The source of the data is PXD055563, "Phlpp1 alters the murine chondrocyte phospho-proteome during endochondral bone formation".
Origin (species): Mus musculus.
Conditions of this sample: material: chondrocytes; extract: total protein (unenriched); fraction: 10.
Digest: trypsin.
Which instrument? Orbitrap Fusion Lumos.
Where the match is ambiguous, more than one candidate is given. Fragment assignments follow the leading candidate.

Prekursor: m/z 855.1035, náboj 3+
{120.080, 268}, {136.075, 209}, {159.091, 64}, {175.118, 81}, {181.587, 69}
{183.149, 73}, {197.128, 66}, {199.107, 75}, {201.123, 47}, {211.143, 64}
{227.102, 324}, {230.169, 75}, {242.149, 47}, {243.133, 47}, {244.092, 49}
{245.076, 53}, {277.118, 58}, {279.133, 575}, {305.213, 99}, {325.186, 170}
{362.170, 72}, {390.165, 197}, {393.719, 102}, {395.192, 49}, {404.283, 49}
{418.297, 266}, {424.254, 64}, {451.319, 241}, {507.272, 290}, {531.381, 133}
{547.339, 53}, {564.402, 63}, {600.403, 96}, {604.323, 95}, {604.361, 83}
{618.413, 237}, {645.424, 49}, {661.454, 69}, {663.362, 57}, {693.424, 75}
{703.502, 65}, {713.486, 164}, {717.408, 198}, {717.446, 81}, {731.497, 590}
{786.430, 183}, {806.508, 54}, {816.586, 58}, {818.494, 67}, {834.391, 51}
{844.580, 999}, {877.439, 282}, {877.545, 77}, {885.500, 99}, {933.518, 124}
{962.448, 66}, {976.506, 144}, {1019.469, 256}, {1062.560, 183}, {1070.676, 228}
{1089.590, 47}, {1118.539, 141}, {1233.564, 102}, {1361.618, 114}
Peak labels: 159.091 [imm W], 175.118 [y1], 305.213 [cleaved tag], 507.272 [b2], 604.323 [b3], 717.408 [b4], 834.391 [y6], 877.439 [b5], 962.448 [y8], 976.506 [b6], 1019.469 [y9], 1089.590 [b7], 1118.539 [y10], 1233.564 [y11], 1361.618 [y12]
Putative peptide: [TMTpro]-SDPLC[Carbamidomethyl]VLLQDVGGAWAELC[Carbamidomethyl]R
Confidence: 99%
Runners-up: n/a
Modifications: a TMTpro tag on the N-terminus, carbamidomethylation on C5 and carbamidomethylation on C19
Precursor error: -0.3 ppm
Explained intensity: 22%
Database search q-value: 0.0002
Taxon: Mus musculus
Order taken from the database: S1-D2, G13-A14, W15-C19